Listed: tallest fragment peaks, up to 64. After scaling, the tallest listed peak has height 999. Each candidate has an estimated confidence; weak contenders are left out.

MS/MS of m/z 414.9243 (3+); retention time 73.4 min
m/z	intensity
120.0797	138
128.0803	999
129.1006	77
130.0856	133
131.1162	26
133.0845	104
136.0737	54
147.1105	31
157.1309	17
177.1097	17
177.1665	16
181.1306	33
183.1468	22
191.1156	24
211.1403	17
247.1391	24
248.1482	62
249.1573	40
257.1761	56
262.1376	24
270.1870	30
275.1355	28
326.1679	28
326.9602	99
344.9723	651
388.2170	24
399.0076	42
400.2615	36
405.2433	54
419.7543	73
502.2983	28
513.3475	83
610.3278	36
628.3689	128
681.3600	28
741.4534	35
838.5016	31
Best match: KYLPLDLRPK
Match probability: 0.99
Elemental formula: C59H99N15O14
Share of listed intensity explained: 27%
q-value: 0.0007
Observed mass: 1241.751 Da
Matched peaks:
m/z 129.1006: y1-H2O
m/z 130.0856: y1-NH3
m/z 136.0737: imm(Y)
m/z 147.1105: y1
m/z 257.1761: y4++
m/z 275.1355: b2-NH3
m/z 326.1679: int. PLD
m/z 388.2170: b3-NH3
m/z 400.2615: y3
m/z 405.2433: b3
m/z 419.7543: y7++
m/z 502.2983: b4
m/z 513.3475: y4
m/z 628.3689: y5
m/z 741.4534: y6
m/z 838.5016: y7

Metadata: The sample: organism: Nicotiana benthamiana. For digestion, trypsin was used. Instrument: Orbitrap Exploris 480 (fragmentation by HCD).